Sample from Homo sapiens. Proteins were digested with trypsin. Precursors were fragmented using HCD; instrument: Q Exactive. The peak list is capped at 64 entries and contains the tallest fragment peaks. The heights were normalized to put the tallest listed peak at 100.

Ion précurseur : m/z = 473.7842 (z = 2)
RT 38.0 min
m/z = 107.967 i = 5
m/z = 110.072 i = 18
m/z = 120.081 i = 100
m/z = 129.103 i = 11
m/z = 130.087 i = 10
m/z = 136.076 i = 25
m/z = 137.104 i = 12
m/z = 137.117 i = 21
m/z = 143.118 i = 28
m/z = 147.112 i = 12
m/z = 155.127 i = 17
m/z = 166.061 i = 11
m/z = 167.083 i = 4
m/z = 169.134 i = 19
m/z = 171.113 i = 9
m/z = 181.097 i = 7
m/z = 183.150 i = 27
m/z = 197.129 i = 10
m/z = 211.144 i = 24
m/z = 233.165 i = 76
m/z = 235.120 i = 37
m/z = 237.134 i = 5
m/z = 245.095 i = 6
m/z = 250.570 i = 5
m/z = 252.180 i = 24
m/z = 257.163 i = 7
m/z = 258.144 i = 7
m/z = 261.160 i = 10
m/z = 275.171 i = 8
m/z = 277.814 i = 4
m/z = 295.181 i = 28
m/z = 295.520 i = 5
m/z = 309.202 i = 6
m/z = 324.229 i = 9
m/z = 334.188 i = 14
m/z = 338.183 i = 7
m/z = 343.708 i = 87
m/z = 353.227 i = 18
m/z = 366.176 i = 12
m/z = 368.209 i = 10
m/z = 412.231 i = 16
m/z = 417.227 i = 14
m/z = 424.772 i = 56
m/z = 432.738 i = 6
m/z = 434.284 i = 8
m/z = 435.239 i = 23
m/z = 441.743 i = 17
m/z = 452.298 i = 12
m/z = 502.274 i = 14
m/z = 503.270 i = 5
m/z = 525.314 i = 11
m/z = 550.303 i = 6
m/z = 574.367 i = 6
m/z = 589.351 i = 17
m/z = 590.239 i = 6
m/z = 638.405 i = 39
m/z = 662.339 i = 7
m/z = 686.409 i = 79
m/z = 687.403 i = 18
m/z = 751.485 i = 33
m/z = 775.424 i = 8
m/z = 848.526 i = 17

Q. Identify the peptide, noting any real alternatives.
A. LFPHVTPK[Label:13C(6)15N(2)] (0.99)

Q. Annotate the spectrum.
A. 120.081 imm. F | 343.708 y6^2 | 686.409 y6 | 233.165 a2 | 235.120 internal PH | 295.181 y5^2 | 252.180 y2 | 435.239 internal PHVT | 137.117 y1-H2O | 353.227 y3 | 110.072 imm. H | 589.351 y5 | 155.127 y1 | 334.188 internal PHV | 452.298 y4 | 261.160 b2 | 434.284 y4-H2O | 338.183 internal HVT | 237.134 internal HV

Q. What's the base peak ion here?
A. m/z 120.081 represents imm. F, namely the immonium ion of phenylalanine.

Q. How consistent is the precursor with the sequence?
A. Theory gives m/z 473.7836; the error is then +1.2 ppm.